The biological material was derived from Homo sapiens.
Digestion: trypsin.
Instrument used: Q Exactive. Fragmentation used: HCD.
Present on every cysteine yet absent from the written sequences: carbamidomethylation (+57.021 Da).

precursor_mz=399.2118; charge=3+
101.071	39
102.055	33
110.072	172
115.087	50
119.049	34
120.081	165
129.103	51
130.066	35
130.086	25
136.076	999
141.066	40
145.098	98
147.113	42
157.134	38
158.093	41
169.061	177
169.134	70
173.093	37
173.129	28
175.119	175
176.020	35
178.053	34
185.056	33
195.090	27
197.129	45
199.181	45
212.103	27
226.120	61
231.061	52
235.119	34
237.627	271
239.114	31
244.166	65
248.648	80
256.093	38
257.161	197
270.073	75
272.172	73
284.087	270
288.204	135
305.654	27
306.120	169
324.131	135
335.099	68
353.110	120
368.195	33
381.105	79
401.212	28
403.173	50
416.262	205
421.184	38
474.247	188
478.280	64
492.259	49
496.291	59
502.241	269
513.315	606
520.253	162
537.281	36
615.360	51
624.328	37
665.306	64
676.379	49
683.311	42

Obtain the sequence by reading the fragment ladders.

Since the precursor at m/z 399.2118 has charge 3+, its neutral mass is 1194.614 Da.

Here is the y series, read from the C-terminus and starting from water plus a proton (19.018):
y1 175.119: +156.101 = R
y2 288.204: +113.085 = L/I
y3 416.262: +128.058 = Q
y4 513.315: +97.053 = P
y5 676.379: +163.064 = Y
Remainder from the last y ion to MH+: 519.24 = a gap of unknown composition

b series | from N-terminus | start H+ (1.007):
b(n) 324.131: +323.124 = a gap (could be H + W, in either order)
b(n) 421.184: +97.053 = P
b(n) 520.253: +99.069 = V
b(n) 683.311: +163.058 = Y

These steps get as far as [323.124]PVYPQLR, leaving the gaps open. Read L as L or I.

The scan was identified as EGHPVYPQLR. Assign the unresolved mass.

323.124 = EGH (calculated 323.123)
The whole peptide comes to 1194.615 Da, against 1194.614 measured.

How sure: 99%
Matched peaks: {"101.07": "Imm-Q", "102.06": "a1", "110.07": "Imm-H", "136.08": "Imm-Y", "158.09": "y1-NH3", "169.06": "b2-H2O", "169.13": "int PV-CO", "175.12": "y1", "195.09": "int GH", "197.13": "int PV", "226.12": "int PQ", "235.12": "int HP", "248.65": "y4-NH3^2+", "257.16": "y4^2+", "288.20": "y2", "306.12": "b3-H2O", "324.13": "b3", "403.17": "b4-H2O", "416.26": "y3", "421.18": "b4", "492.26": "a5", "496.29": "y4-NH3", "502.24": "b5-H2O", "513.32": "y4", "520.25": "b5", "665.31": "b6-H2O", "676.38": "y5", "683.31": "b6"}